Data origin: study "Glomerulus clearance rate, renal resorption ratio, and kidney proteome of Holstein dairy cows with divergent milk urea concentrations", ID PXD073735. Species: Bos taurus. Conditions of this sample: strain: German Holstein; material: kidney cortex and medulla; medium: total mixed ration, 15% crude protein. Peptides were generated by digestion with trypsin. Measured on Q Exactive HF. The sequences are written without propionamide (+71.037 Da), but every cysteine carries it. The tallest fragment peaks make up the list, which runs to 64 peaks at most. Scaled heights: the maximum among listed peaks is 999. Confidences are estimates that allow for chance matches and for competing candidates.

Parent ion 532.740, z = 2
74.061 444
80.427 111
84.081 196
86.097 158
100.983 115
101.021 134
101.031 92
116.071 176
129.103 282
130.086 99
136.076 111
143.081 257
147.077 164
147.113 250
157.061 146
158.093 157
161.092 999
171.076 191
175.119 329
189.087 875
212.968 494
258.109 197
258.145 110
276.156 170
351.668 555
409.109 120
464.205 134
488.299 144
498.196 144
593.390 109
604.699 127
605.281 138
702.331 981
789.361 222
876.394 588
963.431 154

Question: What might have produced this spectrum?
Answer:
1. TSSSPAEEEK (99%)

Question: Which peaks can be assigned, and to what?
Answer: y1 at 147.113, y2 at 276.156, y5 at 605.281, y6 at 702.331, y6^2+ at 351.668, y7 at 789.361, y8 at 876.394, y9 at 963.431, b2 at 189.087, y1-H2O at 129.103, y1-NH3 at 130.086, y2-H2O at 258.145, b2-H2O at 171.076, b3-H2O at 258.109, a1 at 74.061, a2 at 161.092, K-NH3 immonium at 84.081

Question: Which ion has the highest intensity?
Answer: m/z 161.092 is assigned as a2, that is, the first 2 residues (TS), charge 1+, minus CO.

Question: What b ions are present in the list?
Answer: b2.